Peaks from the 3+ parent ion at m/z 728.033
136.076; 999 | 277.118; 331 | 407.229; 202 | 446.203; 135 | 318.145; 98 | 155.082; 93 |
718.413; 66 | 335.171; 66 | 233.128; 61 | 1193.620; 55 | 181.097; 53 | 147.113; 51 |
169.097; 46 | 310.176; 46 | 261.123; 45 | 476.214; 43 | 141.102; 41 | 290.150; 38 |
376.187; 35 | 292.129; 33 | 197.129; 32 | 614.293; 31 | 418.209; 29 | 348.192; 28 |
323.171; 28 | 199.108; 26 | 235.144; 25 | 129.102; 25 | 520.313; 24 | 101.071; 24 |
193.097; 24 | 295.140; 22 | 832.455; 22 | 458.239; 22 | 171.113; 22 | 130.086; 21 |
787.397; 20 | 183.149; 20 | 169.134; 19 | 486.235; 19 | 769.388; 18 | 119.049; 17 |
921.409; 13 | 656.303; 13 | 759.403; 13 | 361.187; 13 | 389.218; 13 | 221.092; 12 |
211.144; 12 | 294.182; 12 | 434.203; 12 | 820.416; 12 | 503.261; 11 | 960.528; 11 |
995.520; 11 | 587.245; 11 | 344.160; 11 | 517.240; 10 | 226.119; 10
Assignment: (ac)-AYVPAPGYQPTYNPTLPYK
Posterior probability: 99%
Modifications: acetylation on the N-terminus; Matched intensity: 88%; Bond coverage: 10 of 18; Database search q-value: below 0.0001; Measured neutral mass: 2181.077 Da
Ions assigned:
  147.113 y1
  310.176 y2
  407.229 y3
  520.313 y4
  718.413 y6
  832.455 y7
  995.520 y8
  1193.620 y10
  277.118 b2
  376.187 b3
  129.102 y1-H2O
  130.086 y1-NH3
  389.218 y3-H2O
  348.192 a3
  141.102 int. PA-CO
  155.082 int. PG
  169.097 int. PA
  169.134 int. VP-CO
  171.113 int. PT-CO
  181.097 int. PT-H2O
  183.149 int. LP-CO
  193.097 int. GY-CO
  197.129 int. VP
  199.108 int. PT
  211.144 int. LP
  221.092 int. GY
  226.119 int. QP
  233.128 int. PY-CO
  261.123 int. PY
  292.129 int. YQ
  318.145 int. PGY
  323.171 int. PAPG
  446.203 int. PGYQ
  476.214 int. PTYN
  486.235 int. PAPGY
  614.293 int. PAPGYQ
  101.071 immonium Q
  136.076 immonium Y

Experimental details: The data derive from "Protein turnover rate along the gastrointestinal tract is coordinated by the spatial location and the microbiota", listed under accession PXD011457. The sample was taken from Mus musculus. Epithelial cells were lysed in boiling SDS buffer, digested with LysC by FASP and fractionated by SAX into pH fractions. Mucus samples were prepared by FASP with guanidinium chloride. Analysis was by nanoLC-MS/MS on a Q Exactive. The sample: fraction: SAX fraction pH 11. Fragment ions were generated by HCD.